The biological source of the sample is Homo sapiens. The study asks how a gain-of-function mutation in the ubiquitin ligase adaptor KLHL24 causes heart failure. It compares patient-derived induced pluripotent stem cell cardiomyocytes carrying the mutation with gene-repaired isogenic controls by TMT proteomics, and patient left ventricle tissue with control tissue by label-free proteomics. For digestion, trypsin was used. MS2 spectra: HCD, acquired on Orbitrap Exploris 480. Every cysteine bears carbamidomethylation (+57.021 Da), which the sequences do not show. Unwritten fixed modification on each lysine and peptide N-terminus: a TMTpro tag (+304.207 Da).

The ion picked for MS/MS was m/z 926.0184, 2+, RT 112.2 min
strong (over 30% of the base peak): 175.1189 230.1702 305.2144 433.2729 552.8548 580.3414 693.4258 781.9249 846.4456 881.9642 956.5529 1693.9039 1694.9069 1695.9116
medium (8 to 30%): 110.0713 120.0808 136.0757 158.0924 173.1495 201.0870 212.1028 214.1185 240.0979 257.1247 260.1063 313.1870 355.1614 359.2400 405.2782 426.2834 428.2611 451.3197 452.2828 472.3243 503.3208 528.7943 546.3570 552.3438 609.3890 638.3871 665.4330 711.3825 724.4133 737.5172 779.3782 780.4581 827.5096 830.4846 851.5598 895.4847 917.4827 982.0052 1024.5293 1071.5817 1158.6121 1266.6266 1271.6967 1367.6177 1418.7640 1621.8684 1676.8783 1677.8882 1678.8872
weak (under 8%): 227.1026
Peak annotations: y1 +R (175.1189) | y3 +AL (359.2400) | y4 +L (472.3243) | y7 +QNI (827.5096) | y8 +E (956.5529) | y9 +D (1071.5817) | y10 +S (1158.6121) | y11 +L (1271.6967) | y12 +F (1418.7640) | b1 +Q (433.2729) | b2 +F (580.3414) | b3 +L (693.4258) | b4 +S (780.4581) | b5 +D (895.4847) | b6 +E (1024.5293) | b8 +QN (1266.6266) | y1-NH3 (158.0924) | a1 (405.2782) | a2 (552.3438) | a3 (665.4330) | immonium F (120.0808) | intact tag (305.2144)
Top hit: QFLSDEQNILALR
How sure: 0.99
Modifications: only the fixed ones; Intensity explained: 37%; Cleavages seen: 10 of 12; Source protein: Homeobox protein cut-like 1 (CUX1, P39880); Residues: 612-624; Order not fixed by the main ion series: Q7-N8, A11-L12